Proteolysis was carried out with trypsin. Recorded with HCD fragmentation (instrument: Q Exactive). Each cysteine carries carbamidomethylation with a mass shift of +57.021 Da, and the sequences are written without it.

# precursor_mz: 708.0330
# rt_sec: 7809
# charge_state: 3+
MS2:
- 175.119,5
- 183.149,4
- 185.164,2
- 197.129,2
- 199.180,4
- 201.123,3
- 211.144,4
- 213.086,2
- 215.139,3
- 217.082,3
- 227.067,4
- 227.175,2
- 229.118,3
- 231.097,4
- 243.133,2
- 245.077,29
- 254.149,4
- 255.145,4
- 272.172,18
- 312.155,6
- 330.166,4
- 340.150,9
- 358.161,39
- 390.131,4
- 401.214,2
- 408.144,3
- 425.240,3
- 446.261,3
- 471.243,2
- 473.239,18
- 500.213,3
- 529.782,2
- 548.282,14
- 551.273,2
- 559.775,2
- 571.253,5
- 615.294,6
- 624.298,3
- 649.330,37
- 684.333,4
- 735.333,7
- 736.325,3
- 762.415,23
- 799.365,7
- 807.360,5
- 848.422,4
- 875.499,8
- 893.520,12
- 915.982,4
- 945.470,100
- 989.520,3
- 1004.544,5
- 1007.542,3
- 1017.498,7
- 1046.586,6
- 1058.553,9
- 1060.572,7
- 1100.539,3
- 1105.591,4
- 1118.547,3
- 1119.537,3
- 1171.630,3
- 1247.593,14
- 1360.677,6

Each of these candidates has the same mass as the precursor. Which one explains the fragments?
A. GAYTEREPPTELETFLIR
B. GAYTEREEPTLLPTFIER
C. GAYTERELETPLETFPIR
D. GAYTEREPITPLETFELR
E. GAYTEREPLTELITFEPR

The answer is E, GAYTEREPLTELITFEPR. b and y ions matched to peaks: 4 for A, 8 for B, 8 for C, 8 for D and 17 for E.

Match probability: 99%
Fragment assignments: 175.119 is y1, 255.145 is y2-NH3, 272.172 is y2, 401.214 is y3, 548.282 is y4, 559.775 is b10++, 615.294 is b11-H2O++, 624.298 is b11++, 649.330 is y5, 762.415 is y6, 807.360 is b7, 875.499 is y7, 915.982 is y15++, 1004.544 is y8, 1017.498 is b9, 1100.539 is b10-H2O, 1105.591 is y9, 1118.547 is b10, 1247.593 is b11, 1360.677 is b12